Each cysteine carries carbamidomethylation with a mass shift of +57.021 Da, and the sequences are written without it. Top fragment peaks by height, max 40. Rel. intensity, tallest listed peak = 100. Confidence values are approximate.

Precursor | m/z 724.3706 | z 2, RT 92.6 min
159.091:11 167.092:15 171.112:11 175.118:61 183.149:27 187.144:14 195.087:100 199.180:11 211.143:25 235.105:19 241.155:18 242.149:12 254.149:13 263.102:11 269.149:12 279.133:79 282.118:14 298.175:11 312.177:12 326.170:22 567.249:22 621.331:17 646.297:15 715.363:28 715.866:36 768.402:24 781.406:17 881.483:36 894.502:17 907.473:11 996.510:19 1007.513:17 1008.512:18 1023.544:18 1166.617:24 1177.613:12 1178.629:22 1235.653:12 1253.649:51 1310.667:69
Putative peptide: HGSGLDLFAFIDR
ID confidence: confident, 99%
Runners-up: -
Modified residues: none
Formula: C66H98N18O19
Error: +0.7 ppm
Matched intensity: 54%
Cleavages seen: 8 of 12
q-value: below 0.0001
Precursor neutral mass: 1446.727 Da
Order not shown by the fragments: G4-L5, A9-D12
Ion assignments:
159.091 11 n/a
167.092 15 a2
171.112 11 internal GL
175.118 61 y1
183.149 27 n/a
187.144 14 n/a
195.087 100 b2
199.180 11 n/a
211.143 25 n/a
235.105 19 n/a
241.155 18 n/a
242.149 12 n/a
254.149 13 n/a
263.102 11 n/a
269.149 12 n/a
279.133 79 n/a
282.118 14 b3
298.175 11 n/a
312.177 12 n/a
326.170 22 n/a
567.249 22 b6
621.331 17 y5
646.297 15 n/a
715.363 28 parent-H2O++
715.866 36 parent-H2O++ iso1
768.402 24 y6
781.406 17 n/a
881.483 36 y7
894.502 17 n/a
907.473 11 n/a
996.510 19 y8
1007.513 17 n/a
1008.512 18 n/a
1023.544 18 n/a
1166.617 24 y10
1177.613 12 n/a
1178.629 22 n/a
1235.653 12 n/a
1253.649 51 y11
1310.667 69 y12

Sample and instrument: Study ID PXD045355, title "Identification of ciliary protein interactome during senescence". The sample under study is from Homo sapiens. The sample: strain: RPTEC/TERT1; material: renal proximal tubular epithelial cells; genotype: APEX2 only; extract: streptavidin enrichment of biotinylated proteins. Digestion of the proteins employed trypsin. Spectra were acquired on Q Exactive.